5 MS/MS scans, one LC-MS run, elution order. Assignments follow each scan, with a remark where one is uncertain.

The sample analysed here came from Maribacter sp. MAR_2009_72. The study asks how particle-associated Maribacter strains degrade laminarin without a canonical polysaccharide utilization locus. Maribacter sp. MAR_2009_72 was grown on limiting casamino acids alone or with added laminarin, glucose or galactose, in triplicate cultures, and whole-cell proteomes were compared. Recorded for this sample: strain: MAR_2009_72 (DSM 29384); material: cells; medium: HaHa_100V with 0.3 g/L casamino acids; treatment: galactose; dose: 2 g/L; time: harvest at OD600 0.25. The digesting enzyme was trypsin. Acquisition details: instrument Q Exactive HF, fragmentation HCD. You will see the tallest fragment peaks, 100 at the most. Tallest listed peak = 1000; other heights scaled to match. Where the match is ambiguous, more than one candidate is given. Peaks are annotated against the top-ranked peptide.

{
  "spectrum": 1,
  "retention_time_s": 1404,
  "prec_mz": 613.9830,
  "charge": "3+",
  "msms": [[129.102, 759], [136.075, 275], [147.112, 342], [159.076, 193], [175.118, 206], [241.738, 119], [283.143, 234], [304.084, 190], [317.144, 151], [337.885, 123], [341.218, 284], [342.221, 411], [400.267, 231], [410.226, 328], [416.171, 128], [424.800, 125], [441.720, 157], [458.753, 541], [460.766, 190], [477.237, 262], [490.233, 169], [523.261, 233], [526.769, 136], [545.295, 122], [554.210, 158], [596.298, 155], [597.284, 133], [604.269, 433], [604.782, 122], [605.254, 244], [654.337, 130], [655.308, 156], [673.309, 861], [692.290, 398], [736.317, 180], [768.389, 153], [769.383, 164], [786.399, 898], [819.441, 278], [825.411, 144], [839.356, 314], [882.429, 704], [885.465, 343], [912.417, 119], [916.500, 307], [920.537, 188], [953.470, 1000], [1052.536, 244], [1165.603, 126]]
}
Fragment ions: 147.112 -> y_1 +K, 654.337 -> y_5, 768.389 -> y_6 +N, 825.411 -> y_7 +G, 882.429 -> y_8 +G, 441.720 -> y_8²⁺, 953.470 -> y_9 +A, 477.237 -> y_9²⁺, 1052.536 -> y_10 +V, 526.769 -> y_10²⁺, 1165.603 -> y_11 +I, 673.309 -> b_6, 786.399 -> b_7 +I, 885.465 -> b_8 +V, 129.102 -> y_1-H2O, 655.308 -> b_6-H2O, 769.383 -> b_7-NH3, 341.218 -> int. IVAG, 136.075 -> immonium Y
ID: KDTQAEIVAGGNYDKTK at M+2, high
Theoretical neutral mass: 1836.9218 Da | Intensity explained: 51%

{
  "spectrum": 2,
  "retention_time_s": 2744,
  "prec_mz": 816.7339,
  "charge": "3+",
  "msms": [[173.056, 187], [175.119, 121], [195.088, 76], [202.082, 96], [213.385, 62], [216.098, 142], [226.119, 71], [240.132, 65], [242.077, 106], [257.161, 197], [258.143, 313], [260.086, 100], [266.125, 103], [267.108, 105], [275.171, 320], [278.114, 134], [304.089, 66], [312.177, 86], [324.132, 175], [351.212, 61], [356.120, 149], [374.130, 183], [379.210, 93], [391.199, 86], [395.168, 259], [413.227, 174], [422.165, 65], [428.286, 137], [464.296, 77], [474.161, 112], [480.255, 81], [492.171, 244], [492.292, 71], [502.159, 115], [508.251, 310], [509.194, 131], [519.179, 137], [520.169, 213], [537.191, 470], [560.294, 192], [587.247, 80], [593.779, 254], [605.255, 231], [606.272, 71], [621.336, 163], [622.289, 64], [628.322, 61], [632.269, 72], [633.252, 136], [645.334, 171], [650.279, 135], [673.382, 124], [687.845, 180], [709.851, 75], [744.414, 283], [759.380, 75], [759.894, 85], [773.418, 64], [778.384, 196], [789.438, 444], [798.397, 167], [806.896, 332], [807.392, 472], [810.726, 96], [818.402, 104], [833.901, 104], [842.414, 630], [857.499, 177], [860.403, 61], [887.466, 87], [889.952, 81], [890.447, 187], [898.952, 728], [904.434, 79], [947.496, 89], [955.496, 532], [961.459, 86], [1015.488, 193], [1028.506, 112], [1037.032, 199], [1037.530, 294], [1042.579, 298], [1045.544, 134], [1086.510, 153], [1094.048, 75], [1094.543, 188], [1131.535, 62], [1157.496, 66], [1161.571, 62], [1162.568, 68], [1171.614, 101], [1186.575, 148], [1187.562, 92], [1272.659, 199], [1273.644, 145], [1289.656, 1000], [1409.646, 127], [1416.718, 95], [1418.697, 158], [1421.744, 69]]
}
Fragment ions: 275.171 -> y_2 +QK, 773.418 -> y_6, 887.466 -> y_7 +N, 1045.544 -> y_9 +SA, 1289.656 -> y_11 +PF, 645.334 -> y_11²⁺, 1418.697 -> y_12 +E, 709.851 -> y_12²⁺, 778.384 -> y_13²⁺ +H, 806.896 -> y_14²⁺ +G, 842.414 -> y_15²⁺ +A, 898.952 -> y_16²⁺ +I, 955.496 -> y_17²⁺ +I, 1037.032 -> y_18²⁺ +Y, 1094.048 -> y_19²⁺ +N, 173.056 -> b_2 +DG, 260.086 -> b_3 +S, 374.130 -> b_4 +N, 537.191 -> b_5 +Y, 650.279 -> b_6 +I, 1086.510 -> b_20²⁺, 257.161 -> y_2-H2O, 258.143 -> y_2-NH3, 1028.506 -> y_9-NH3, 833.901 -> y_15-NH3²⁺, 889.952 -> y_16-H2O²⁺, 890.447 -> y_16-NH3²⁺, 242.077 -> b_3-H2O, 356.120 -> b_4-H2O, 519.179 -> b_5-H2O, 520.169 -> b_5-NH3, 632.269 -> b_6-H2O, 633.252 -> b_6-NH3, 195.088 -> int. GH, 202.082 -> int. SN, 266.125 -> int. AGH, 267.108 -> int. HE, 278.114 -> int. NY, 324.132 -> int. GHE, 379.210 -> int. IAGH, 391.199 -> int. NYI, 395.168 -> int. AGHE, 422.165 -> int. GSNY, 807.392 -> y_14²⁺ M+1, 1037.530 -> y_18²⁺ M+1, 1094.543 -> y_19²⁺ M+1
ID: DGSNYIIAGHEPFSANNRLDQK at M+2, high
Theoretical neutral mass: 2445.1673 Da | Intensity explained: 58%

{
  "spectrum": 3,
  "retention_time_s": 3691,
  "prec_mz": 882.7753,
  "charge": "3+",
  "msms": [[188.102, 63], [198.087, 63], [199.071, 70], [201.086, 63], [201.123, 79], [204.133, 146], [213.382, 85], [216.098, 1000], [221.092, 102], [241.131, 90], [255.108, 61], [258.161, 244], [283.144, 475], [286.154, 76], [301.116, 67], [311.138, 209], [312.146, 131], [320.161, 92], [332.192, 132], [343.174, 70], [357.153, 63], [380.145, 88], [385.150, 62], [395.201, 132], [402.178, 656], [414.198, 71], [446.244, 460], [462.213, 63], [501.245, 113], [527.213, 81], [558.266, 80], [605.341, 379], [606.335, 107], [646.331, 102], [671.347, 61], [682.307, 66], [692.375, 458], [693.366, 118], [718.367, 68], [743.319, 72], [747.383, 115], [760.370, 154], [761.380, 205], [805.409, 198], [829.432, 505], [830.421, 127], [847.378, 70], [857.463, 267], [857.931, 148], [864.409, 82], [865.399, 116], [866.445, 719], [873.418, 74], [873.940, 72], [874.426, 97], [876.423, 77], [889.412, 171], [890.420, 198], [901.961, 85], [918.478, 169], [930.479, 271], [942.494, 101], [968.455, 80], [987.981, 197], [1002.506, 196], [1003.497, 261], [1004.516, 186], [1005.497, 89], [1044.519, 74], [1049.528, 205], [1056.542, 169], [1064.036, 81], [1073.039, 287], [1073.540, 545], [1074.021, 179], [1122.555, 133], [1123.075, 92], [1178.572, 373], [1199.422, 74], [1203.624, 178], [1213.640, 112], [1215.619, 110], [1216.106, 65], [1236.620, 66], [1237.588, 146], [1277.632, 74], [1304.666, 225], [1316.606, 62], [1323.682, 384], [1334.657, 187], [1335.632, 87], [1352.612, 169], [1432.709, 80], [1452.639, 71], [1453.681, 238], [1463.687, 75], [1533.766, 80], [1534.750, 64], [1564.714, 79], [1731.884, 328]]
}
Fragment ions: 395.201 -> y_3 +GYR, 605.341 -> y_5 +PI, 692.375 -> y_6 +S, 829.432 -> y_7 +H, 1056.542 -> y_9 +NI, 1203.624 -> y_10 +F, 1304.666 -> y_11 +T, 1432.709 -> y_12 +Q, 1533.766 -> y_13 +T, 1731.884 -> y_15 +PT, 866.445 -> y_15²⁺, 901.961 -> y_16²⁺ +A, 930.479 -> y_17²⁺ +G, 987.981 -> y_18²⁺ +D, 1044.519 -> y_19²⁺ +L, 1073.039 -> y_20²⁺ +G, 1122.555 -> y_21²⁺ +V, 1215.619 -> y_22²⁺ +W, 216.098 -> b_2 +SQ, 402.178 -> b_3 +W, 501.245 -> b_4 +V, 558.266 -> b_5 +G, 671.347 -> b_6 +L, 857.931 -> y_15-NH3²⁺, 1064.036 -> y_20-H2O²⁺, 198.087 -> b_2-H2O, 199.071 -> b_2-NH3, 385.150 -> b_3-NH3, 968.455 -> b_18-H2O²⁺, 188.102 -> a_2, 876.423 -> prec-H2O³⁺, 221.092 -> int. GY, 258.161 -> int. WV-CO, 286.154 -> int. WV, 343.174 -> int. WVG, 1073.540 -> y_20²⁺ M+1
ID: SQWVGLDGAPTTQTFNIHSPIGYR at M+1, high
Theoretical neutral mass: 2644.3034 Da | Intensity explained: 48%

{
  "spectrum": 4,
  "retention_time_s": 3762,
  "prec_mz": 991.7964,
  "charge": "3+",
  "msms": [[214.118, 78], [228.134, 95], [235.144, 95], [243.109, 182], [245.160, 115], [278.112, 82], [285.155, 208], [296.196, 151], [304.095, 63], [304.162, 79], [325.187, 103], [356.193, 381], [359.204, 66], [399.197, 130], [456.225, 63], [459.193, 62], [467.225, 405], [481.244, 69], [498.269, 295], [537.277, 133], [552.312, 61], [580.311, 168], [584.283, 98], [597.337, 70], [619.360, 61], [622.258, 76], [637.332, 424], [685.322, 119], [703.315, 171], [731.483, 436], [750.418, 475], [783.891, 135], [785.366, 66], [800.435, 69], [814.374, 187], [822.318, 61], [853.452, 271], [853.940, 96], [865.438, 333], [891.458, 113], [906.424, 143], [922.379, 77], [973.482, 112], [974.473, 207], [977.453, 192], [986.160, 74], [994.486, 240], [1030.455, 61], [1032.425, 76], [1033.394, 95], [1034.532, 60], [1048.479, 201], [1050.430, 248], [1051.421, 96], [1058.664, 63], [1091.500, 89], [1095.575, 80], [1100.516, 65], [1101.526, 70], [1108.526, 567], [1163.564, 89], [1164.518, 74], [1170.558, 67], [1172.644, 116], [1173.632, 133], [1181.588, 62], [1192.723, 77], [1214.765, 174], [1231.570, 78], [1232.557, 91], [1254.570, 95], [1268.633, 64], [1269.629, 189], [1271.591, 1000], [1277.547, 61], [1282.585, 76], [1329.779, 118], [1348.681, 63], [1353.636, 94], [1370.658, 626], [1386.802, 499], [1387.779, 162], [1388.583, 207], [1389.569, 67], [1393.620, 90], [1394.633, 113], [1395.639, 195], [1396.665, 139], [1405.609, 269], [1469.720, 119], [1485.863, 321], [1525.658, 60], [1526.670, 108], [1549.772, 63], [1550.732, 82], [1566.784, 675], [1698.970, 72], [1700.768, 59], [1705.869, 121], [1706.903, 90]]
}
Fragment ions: 304.162 -> y_2 +ER, 467.225 -> y_3 +Y, 580.311 -> y_4 +I, 637.332 -> y_5 +G, 750.418 -> y_6 +L, 865.438 -> y_7 +D, 994.486 -> y_8 +E, 1108.526 -> y_9 +N, 1271.591 -> y_10 +Y, 1370.658 -> y_11 +V, 1469.720 -> y_12 +V, 1566.784 -> y_13 +P, 783.891 -> y_13²⁺, 228.134 -> b_3 +LGG, 356.193 -> b_4 +Q, 584.283 -> b_6 +PM, 814.374 -> b_8 +TE, 977.453 -> b_9 +Y, 1048.479 -> b_10 +A, 1277.547 -> b_12 +N(deam)N, 1405.609 -> b_13 +Q, 1091.500 -> y_9-NH3, 1254.570 -> y_10-NH3, 1353.636 -> y_11-NH3, 1549.772 -> y_13-NH3, 1030.455 -> b_10-H2O, 1388.583 -> b_13-NH3, 243.109 -> int. NQ, 278.112 -> int. YN, 296.196 -> int. PVV, 325.187 -> int. QPV, 459.193 -> int. PMTE, 622.258 -> int. PMTEY
ID: LGGQPMTEYAN(deam)NQPVVYNEDLGIYER at M+2, low; alternatively LGGQPMTEYANN(deam)QPVVYNEDLGIYER at M+2, very low

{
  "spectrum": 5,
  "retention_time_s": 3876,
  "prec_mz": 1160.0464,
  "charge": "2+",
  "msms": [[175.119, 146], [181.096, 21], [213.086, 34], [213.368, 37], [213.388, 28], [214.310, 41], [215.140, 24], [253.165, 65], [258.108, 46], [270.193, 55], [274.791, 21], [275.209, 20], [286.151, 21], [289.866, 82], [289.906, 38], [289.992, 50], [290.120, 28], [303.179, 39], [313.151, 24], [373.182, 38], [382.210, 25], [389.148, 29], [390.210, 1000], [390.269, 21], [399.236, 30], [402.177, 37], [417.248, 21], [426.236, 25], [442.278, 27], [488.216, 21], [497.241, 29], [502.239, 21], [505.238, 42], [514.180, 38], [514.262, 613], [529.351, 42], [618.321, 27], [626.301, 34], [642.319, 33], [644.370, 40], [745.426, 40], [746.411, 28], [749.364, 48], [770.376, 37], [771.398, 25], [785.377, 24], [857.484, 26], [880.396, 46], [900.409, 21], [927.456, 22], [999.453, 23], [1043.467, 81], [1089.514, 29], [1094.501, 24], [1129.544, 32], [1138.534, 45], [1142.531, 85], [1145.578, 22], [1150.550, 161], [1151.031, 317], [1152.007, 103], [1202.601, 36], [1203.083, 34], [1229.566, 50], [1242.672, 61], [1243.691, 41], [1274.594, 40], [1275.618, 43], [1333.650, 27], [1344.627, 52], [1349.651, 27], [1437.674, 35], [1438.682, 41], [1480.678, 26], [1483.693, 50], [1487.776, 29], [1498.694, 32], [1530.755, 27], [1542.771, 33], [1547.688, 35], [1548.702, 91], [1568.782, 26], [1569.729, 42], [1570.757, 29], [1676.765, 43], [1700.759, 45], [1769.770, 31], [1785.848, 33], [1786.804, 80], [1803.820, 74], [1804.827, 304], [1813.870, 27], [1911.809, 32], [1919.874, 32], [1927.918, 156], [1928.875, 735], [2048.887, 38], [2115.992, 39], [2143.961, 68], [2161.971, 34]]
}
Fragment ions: 175.119 -> y_1 +R, 303.179 -> y_3 +GA, 390.210 -> y_4 +S, 505.238 -> y_5 +D, 618.321 -> y_6 +L, 749.364 -> y_7 +M, 880.396 -> y_8 +M, 1043.467 -> y_9 +Y, 1142.531 -> y_10 +V, 1229.566 -> y_11 +S, 1548.702 -> y_14 +GFN(deam), 1676.765 -> y_15 +Q, 1804.827 -> y_16 +Q, 2048.887 -> y_18 +ED, 270.193 -> b_2 +IR, 399.236 -> b_3 +E, 514.262 -> b_4 +D, 642.319 -> b_5 +Q, 770.376 -> b_6 +Q, 1089.514 -> b_9 +GFN(deam), 1275.618 -> b_11 +SV, 1438.682 -> b_12 +Y, 1569.729 -> b_13 +M, 1700.759 -> b_14 +M, 1928.875 -> b_16 +LD, 2143.961 -> b_19 +SGA, 286.151 -> y_3-NH3, 373.182 -> y_4-NH3, 488.216 -> y_5-NH3, 1786.804 -> y_16-H2O, 253.165 -> b_2-NH3, 382.210 -> b_3-NH3, 497.241 -> b_4-NH3, 1911.809 -> b_16-NH3, 999.453 -> b_17-H2O²⁺, 1151.031 -> prec-NH3²⁺
ID: IREDQQGFN(deam)SVYMMLDSGAR at M+1, medium